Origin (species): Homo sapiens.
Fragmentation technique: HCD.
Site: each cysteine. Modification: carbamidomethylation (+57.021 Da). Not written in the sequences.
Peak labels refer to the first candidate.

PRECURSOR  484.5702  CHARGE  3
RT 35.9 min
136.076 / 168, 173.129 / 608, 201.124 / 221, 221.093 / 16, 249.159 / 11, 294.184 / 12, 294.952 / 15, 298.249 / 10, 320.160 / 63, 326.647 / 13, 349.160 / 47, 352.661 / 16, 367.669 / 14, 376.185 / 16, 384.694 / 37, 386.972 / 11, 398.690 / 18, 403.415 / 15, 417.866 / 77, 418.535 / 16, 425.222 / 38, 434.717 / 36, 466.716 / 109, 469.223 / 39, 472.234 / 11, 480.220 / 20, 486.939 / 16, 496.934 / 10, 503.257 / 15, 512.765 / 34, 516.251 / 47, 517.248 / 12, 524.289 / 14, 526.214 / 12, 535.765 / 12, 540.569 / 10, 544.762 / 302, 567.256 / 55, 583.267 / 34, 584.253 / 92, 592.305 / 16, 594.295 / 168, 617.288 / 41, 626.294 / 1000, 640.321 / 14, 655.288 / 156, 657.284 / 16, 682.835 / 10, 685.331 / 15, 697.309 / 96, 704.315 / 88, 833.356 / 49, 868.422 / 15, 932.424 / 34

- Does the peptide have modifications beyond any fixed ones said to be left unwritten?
  Yes, it is modified: oxidation on M12.

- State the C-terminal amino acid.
  R = arginine.

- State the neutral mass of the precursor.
  1450.689 Da, the result of (m/z minus 1.00728) times 3.

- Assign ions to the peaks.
  136.076  immonium Y
173.129  a2
201.124  b2
221.093  internal YG
320.160  internal YGV
352.661  y6^2
417.866  y11^3
434.717  y8-64^2
466.716  y8^2
480.220  y4
503.257  y5-64
512.765  y10-64^2
516.251  y9^2
544.762  y10^2
567.256  y5
594.295  y11-64^2
617.288  y11-18^2
626.294  y11^2
640.321  y6-64
682.835  y12^2
704.315  y6
833.356  y7
932.424  y8

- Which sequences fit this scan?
  SLYGVVEHSGTM(ox)R
Estimated probability: 0.99
Also possible: -